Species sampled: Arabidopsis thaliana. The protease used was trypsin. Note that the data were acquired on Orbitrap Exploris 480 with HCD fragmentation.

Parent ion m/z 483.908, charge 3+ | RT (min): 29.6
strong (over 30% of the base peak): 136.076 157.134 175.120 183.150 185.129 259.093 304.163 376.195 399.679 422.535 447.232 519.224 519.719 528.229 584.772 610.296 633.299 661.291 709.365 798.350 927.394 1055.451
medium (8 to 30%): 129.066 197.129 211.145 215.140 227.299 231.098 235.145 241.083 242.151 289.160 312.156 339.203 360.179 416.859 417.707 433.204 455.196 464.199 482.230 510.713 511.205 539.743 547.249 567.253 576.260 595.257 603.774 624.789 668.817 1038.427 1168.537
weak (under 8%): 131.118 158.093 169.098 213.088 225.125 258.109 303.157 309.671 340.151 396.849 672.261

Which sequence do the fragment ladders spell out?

Since the precursor at m/z 483.908 has charge 3+, its neutral mass is 1448.702 Da.

Take water plus a proton (19.018) as the start and read the y series from the C-terminus:
y1 175.120: +156.102 = R
y2 304.163: +129.043 = E
y3 433.204: +129.041 = E
y4 547.249: +114.045 = N
y5 661.291: +114.042 = N
y6 798.350: +137.059 = H
y7 927.394: +129.044 = E
y8 1055.451: +128.057 = Q
y9 1168.537: +113.086 = L/I
Mass difference, last y ion to MH+: 281.17 = residues not identified by this step

From these steps alone: <281.17>LQEHNNEER. L = Leu or Ile.

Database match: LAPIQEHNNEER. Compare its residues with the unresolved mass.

281.17: LAP, 281.174 by calculation
Total: 1448.701 Da calculated, 1448.702 Da from the precursor.

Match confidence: firm, 99%
Peak annotations: {"175.120": "y1 +R", "304.163": "y2 +E", "433.204": "y3 +E", "547.249": "y4 +N", "661.291": "y5 +N", "798.350": "y6 +H", "399.679": "y6(2+)", "927.394": "y7 +E", "464.199": "y7(2+)", "1055.451": "y8 +Q", "528.229": "y8(2+)", "1168.537": "y9 +I", "584.772": "y9(2+)", "633.299": "y10(2+) +P", "422.535": "y10(3+)", "668.817": "y11(2+) +A", "185.129": "b2 +LA", "158.093": "y1-NH3", "455.196": "y7-H2O(2+)", "1038.427": "y8-NH3", "519.224": "y8-H2O(2+)", "519.719": "y8-NH3(2+)", "576.260": "y9-NH3(2+)", "624.789": "y10-NH3(2+)", "157.134": "a2", "169.098": "internal AP", "183.150": "internal PI-CO", "211.145": "internal PI", "231.098": "internal EE-CO", "241.083": "internal EE-H2O", "242.151": "internal IQ", "258.109": "internal QE", "259.093": "internal EE", "339.203": "internal PIQ"}